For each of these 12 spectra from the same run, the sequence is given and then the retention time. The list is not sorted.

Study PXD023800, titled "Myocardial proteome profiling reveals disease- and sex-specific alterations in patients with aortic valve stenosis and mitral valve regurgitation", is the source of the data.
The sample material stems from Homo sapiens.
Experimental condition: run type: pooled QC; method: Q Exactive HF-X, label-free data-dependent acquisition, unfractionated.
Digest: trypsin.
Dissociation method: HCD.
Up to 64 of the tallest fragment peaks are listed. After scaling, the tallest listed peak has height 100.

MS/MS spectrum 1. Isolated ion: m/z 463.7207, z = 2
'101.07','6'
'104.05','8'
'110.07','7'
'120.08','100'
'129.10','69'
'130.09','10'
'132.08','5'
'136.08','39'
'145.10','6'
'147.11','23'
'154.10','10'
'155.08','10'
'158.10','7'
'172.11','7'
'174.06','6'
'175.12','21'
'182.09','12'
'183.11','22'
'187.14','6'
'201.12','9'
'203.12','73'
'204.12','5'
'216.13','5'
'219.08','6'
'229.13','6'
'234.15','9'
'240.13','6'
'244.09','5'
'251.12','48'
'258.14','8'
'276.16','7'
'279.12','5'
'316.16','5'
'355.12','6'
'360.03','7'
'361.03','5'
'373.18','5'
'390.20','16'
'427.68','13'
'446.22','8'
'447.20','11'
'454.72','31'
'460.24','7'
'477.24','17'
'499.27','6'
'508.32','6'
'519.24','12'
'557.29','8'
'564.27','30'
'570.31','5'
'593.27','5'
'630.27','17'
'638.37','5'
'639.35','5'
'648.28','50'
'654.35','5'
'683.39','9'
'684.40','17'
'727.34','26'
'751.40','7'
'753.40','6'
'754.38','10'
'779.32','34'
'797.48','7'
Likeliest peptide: QAYSSSQR (confidence 0.99)
Identified fragments: 101.07 a1, 136.08 imm Y, 158.10 y1-NH3, 172.11 a2, 175.12 y1, 182.09 b2-H2O, 373.18 y3-NH3, 454.72 parent-H2O^2+, 477.24 y4, 564.27 y5, 727.34 y6
Recorded at 23.2 min

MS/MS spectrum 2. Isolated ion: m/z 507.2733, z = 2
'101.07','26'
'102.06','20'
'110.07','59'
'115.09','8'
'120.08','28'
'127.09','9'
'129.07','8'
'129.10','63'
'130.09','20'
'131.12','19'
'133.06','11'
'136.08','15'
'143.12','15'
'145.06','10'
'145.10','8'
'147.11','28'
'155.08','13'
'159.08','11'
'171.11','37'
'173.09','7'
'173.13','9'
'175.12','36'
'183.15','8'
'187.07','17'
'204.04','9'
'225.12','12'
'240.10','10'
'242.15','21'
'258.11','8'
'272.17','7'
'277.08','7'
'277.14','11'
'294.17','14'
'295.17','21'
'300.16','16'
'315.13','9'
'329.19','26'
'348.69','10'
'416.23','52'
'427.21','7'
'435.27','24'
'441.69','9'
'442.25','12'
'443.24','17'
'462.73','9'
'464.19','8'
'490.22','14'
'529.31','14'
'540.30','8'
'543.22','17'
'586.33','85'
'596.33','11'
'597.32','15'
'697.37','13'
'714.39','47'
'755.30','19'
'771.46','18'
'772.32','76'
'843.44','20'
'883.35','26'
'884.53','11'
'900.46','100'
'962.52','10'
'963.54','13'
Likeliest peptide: IGEQGISGPR (confidence 0.99)
Identified fragments: 101.07 imm Q, 102.06 imm E, 143.12 a2, 171.11 b2, 175.12 y1, 300.16 b3, 315.13 int GEQ, 329.19 y3, 348.69 y7-H2O^2+, 416.23 y4, 529.31 y5, 586.33 y6, 697.37 y7-NH3, 714.39 y7, 843.44 y8, 900.46 y9
Recorded at 43.7 min

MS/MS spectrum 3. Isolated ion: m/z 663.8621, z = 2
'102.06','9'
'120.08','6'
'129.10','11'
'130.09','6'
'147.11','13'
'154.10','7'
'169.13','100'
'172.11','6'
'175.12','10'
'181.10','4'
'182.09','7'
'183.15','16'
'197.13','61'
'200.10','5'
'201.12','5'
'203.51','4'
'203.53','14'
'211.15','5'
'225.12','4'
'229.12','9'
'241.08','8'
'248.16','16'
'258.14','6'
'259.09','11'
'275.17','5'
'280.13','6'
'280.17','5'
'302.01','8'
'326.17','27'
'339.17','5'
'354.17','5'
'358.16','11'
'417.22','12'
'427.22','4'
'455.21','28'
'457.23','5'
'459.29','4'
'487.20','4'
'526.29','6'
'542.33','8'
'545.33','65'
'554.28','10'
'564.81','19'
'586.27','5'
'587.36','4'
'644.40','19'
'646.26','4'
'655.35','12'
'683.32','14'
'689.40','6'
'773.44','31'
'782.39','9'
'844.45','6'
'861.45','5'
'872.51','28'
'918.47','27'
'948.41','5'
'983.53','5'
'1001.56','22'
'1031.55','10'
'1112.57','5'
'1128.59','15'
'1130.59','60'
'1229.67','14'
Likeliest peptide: PVEEVEVPTVTK (confidence 0.99)
Identified fragments: 102.06 imm E, 129.10 y1-H2O, 130.09 y1-NH3, 147.11 y1, 169.13 a2, 197.13 b2, 201.12 int TV, 229.12 int VE, 241.08 int EE-H2O, 248.16 y2, 259.09 int EE, 326.17 b3, 358.16 int VEE, 427.22 a4, 455.21 b4, 457.23 int VEEV, 487.20 int EEVE, 526.29 a5, 545.33 y5, 554.28 b5, 644.40 y6, 655.35 parent-NH3^2+, 683.32 b6, 773.44 y7, 782.39 b7, 872.51 y8, 983.53 y9-H2O, 1001.56 y9, 1130.59 y10, 1229.67 y11
Recorded at 103.6 min

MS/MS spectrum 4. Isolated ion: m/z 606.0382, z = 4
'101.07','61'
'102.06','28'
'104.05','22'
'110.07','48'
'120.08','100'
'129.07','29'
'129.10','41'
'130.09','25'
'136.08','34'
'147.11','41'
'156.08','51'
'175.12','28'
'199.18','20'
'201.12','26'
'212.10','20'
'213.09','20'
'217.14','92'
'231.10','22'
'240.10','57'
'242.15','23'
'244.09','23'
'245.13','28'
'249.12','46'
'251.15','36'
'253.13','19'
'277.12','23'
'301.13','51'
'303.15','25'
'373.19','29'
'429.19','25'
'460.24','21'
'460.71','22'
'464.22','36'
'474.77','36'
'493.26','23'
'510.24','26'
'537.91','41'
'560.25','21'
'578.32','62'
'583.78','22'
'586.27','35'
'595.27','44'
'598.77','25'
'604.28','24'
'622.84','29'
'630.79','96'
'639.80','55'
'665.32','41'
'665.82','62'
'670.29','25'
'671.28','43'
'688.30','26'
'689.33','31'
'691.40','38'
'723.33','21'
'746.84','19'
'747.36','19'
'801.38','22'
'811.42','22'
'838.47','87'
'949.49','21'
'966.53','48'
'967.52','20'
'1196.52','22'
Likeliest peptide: YHQPGHEAVTSAVDQLQQEFH (confidence 0.99)
Identified fragments: 101.07 imm Q, 102.06 imm E, 110.07 imm H, 120.08 imm F, 136.08 imm Y, 156.08 y1, 301.13 b2, 303.15 y2, 429.19 b3, 460.71 b8^2+, 510.24 b9^2+, 560.25 y4, 595.27 b11-H2O^2+, 604.28 b11^2+, 630.79 b12-H2O^2+, 639.80 b12^2+, 670.29 y5-H2O, 671.28 y5-NH3, 688.30 y5, 689.33 b13^2+, 746.84 b14^2+, 801.38 y6
Recorded at 137.7 min

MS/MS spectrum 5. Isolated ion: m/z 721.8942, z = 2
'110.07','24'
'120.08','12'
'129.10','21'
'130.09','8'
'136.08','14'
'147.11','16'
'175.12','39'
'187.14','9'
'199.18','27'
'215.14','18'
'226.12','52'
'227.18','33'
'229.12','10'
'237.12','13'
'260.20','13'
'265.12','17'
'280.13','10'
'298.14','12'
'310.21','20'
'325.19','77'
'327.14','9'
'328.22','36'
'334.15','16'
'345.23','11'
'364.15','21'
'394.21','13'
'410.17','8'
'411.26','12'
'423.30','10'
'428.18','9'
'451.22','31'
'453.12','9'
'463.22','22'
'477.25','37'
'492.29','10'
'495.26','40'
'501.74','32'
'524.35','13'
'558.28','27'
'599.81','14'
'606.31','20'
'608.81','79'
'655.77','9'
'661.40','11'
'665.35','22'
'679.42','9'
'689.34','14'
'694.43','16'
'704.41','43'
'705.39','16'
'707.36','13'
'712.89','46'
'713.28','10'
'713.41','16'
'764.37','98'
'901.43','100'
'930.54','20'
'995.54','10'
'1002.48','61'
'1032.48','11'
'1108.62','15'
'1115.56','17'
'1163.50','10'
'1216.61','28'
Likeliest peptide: ILTLTHGTAVC[Carbamidomethyl]TR (confidence 0.99)
Identified fragments: 110.07 imm H, 175.12 y1, 187.14 int LT-CO, 199.18 a2, 215.14 int LT, 227.18 b2, 310.21 b3-H2O, 328.22 b3, 423.30 b4-H2O, 451.22 y8^2+, 501.74 y9^2+, 524.35 b5-H2O, 558.28 y10^2+, 599.81 y11-H2O^2+, 606.31 y5, 608.81 y11^2+, 661.40 b6-H2O, 665.35 y12^2+, 679.42 b6, 689.34 y6-H2O, 707.36 y6, 712.89 parent-H2O^2+, 764.37 y7, 901.43 y8, 1002.48 y9, 1115.56 y10, 1216.61 y11
Recorded at 103.8 min

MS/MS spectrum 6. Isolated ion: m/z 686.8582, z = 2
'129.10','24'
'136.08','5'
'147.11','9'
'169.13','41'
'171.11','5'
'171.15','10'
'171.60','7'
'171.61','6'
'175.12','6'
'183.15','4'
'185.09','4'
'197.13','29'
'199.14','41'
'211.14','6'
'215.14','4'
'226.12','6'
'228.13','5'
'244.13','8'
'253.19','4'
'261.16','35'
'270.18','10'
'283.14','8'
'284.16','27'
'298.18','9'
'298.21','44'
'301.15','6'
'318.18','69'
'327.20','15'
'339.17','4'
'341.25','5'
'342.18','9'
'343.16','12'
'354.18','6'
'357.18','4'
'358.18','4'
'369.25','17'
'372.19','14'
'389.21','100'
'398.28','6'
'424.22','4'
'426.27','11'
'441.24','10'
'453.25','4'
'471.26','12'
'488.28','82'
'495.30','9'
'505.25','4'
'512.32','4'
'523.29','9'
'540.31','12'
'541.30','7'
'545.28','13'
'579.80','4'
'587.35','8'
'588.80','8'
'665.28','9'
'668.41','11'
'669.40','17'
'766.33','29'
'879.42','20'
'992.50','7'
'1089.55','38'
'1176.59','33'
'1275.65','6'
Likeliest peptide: PVSPLLTC[Carbamidomethyl]AGMAR (confidence 0.99)
Identified fragments: 169.13 a2, 175.12 y1, 197.13 b2, 284.16 b3, 298.18 int SPL, 505.25 y5, 545.28 y10^2+, 579.80 y11-H2O^2+, 588.80 y11^2+, 665.28 y6, 766.33 y7, 879.42 y8, 992.50 y9, 1089.55 y10, 1176.59 y11, 1275.65 y12
Recorded at 118.1 min

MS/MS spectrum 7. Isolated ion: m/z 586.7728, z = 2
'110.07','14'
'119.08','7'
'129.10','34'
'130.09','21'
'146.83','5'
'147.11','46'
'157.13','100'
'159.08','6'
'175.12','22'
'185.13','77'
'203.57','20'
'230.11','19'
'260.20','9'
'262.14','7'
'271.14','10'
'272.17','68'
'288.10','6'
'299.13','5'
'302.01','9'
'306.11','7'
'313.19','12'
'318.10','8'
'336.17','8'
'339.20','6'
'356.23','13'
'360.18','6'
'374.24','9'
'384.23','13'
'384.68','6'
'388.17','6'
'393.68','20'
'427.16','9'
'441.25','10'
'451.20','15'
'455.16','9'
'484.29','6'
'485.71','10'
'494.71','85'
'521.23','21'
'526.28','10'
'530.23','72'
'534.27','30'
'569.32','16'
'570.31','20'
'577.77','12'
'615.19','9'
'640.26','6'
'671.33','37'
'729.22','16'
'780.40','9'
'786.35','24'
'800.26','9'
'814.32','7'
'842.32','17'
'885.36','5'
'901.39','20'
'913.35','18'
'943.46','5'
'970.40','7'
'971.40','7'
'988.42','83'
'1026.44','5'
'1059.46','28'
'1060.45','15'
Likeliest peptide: LASDDHC[Carbamidomethyl]NLK (confidence 0.99)
Identified fragments: 110.07 imm H, 129.10 y1-H2O, 130.09 y1-NH3, 147.11 y1, 157.13 a2, 159.08 int AS, 185.13 b2, 260.20 y2, 318.10 int SDD, 336.17 y5^2+, 356.23 y3-H2O, 374.24 y3, 384.68 y6-H2O^2+, 393.68 y6^2+, 451.20 y7^2+, 455.16 int SDDH, 485.71 y8-H2O^2+, 494.71 y8^2+, 521.23 y9-H2O^2+, 530.23 y9^2+, 534.27 y4, 577.77 parent-H2O^2+, 671.33 y5, 786.35 y6, 885.36 a8, 901.39 y7, 913.35 b8, 970.40 y8-H2O, 971.40 y8-NH3, 988.42 y8, 1026.44 b9, 1059.46 y9
Recorded at 22.2 min

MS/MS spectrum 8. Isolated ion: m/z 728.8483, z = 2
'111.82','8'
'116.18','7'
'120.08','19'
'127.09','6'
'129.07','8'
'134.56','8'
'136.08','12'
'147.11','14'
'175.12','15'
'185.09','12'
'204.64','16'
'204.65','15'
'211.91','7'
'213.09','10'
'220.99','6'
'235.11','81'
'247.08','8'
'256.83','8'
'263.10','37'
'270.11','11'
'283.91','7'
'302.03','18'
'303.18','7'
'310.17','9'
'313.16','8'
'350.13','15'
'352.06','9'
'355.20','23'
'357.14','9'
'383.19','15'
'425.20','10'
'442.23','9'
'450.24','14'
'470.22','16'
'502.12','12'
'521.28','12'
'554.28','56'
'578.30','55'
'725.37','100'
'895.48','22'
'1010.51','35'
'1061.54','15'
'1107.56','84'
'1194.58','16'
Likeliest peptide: DFSPS[Formyl]GIFGAFQR (confidence 0.90)
Identified fragments: 120.08 imm F, 129.07 int GA, 175.12 y1, 185.09 int SP, 213.09 int PS[Formyl], 235.11 a2, 263.10 b2, 270.11 int PS[Formyl]G, 303.18 y2, 350.13 b3, 357.14 int SPS[Formyl]G, 383.19 int PS[Formyl]GI, 450.24 y3, 521.28 y4, 554.28 y10^2+, 578.30 y5, 725.37 y6, 895.48 y8, 1010.51 y9, 1107.56 y10, 1194.58 y11
Recorded at 194.6 min

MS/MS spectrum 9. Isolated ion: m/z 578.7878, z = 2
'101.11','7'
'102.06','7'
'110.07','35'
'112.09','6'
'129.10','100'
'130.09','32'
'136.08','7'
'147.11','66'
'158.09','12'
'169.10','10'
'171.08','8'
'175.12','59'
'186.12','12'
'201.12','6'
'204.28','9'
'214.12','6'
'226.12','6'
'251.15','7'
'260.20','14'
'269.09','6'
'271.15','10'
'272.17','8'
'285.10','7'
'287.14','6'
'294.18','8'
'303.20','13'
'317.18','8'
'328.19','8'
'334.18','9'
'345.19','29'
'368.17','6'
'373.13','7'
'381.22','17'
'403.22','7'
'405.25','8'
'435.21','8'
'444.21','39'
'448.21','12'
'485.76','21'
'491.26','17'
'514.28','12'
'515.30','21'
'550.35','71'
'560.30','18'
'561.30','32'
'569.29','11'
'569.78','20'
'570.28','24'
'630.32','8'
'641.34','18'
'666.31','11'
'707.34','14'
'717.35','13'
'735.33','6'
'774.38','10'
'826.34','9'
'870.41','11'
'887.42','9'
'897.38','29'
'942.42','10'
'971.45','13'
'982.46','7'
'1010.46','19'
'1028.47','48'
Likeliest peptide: KGTYTDC[Carbamidomethyl]AIK (confidence 0.99)
Identified fragments: 101.11 a1, 129.10 y1-H2O, 130.09 y1-NH3, 136.08 imm Y, 147.11 y1, 169.10 b2-NH3, 186.12 b2, 260.20 y2, 491.26 y4, 569.78 parent-H2O^2+, 570.28 parent-NH3^2+, 666.31 b6, 707.34 y6, 826.34 b7, 870.41 y7, 897.38 b8, 971.45 y8, 1010.46 b9, 1028.47 y9
Recorded at 18.1 min

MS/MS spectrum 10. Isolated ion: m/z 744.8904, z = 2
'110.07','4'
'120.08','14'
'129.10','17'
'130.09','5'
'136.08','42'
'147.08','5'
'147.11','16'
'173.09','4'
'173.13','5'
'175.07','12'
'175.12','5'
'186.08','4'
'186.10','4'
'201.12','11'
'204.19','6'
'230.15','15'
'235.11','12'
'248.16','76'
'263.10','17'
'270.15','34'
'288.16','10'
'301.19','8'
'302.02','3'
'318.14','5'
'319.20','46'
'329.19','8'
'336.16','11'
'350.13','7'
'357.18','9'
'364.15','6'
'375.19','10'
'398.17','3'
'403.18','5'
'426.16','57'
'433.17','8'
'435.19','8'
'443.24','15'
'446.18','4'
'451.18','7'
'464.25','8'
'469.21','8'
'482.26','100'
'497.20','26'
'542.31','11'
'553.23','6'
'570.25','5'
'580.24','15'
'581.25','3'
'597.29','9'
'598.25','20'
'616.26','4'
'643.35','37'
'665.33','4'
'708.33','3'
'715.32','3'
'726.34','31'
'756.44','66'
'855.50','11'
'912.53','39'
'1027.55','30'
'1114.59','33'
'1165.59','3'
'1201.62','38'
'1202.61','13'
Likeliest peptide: SSLSSDGVLTVNGPR (confidence 0.99)
Identified fragments: 147.08 a2, 175.07 b2, 175.12 y1, 270.15 b3-H2O, 288.16 b3, 329.19 y3, 357.18 b4-H2O, 375.19 b4, 443.24 y4, 542.31 y5, 616.26 b7-H2O, 643.35 y6, 715.32 b8-H2O, 756.44 y7, 855.50 y8, 912.53 y9, 1027.55 y10, 1114.59 y11, 1201.62 y12
Recorded at 104.2 min

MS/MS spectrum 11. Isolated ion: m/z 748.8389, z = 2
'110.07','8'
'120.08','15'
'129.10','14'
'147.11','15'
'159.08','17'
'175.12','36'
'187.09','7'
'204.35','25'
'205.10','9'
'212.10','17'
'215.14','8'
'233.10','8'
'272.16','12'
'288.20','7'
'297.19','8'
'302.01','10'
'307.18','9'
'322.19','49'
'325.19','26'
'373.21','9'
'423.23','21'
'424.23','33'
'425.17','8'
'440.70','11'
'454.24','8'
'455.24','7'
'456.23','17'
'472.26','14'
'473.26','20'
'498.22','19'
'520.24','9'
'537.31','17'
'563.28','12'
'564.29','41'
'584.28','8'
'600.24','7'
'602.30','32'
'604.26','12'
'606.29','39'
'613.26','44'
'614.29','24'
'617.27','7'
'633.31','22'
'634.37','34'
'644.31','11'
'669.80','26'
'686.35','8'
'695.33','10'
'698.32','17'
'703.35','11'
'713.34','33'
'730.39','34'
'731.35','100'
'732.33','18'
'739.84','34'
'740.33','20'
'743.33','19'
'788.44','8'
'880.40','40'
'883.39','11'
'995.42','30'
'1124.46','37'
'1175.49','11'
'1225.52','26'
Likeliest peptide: TGLTEDHEYEFR (confidence 0.99)
Identified fragments: 110.07 imm H, 120.08 imm F, 159.08 b2, 175.12 y1, 215.14 int LT, 272.16 b3, 322.19 y2, 373.21 b4, 440.70 y6^2+, 498.22 y7^2+, 604.26 y9-H2O^2+, 613.26 y9^2+, 614.29 y4, 617.27 b6, 669.80 y10^2+, 698.32 y11^2+, 739.84 parent-H2O^2+, 740.33 parent-NH3^2+, 743.33 y5, 880.40 y6, 883.39 b8, 995.42 y7, 1124.46 y8, 1175.49 b10, 1225.52 y9
Recorded at 92.3 min

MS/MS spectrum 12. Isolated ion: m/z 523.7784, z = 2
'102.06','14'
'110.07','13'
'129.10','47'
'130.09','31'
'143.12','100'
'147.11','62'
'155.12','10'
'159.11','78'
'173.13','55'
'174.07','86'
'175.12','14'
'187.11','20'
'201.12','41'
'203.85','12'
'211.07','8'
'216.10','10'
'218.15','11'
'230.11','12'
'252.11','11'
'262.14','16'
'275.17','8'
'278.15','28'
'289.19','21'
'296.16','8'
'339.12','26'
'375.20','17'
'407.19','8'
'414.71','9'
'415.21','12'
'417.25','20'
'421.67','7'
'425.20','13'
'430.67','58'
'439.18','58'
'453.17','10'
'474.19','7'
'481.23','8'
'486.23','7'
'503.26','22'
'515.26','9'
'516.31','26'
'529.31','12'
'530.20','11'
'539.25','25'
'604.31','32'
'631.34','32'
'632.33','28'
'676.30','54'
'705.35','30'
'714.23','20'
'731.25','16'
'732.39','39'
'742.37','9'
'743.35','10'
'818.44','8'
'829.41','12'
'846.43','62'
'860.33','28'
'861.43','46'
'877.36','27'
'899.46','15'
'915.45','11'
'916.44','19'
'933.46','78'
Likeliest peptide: LSNTDVQAAK (confidence 0.99)
Identified fragments: 129.10 y1-H2O, 130.09 y1-NH3, 147.11 y1, 173.13 a2, 201.12 b2, 218.15 y2, 289.19 y3, 414.71 y8-H2O^2+, 415.21 y8-NH3^2+, 417.25 y4, 516.31 y5, 631.34 y6, 732.39 y7, 829.41 b8, 846.43 y8, 915.45 y9-H2O, 916.44 y9-NH3, 933.46 y9
Recorded at 22.9 min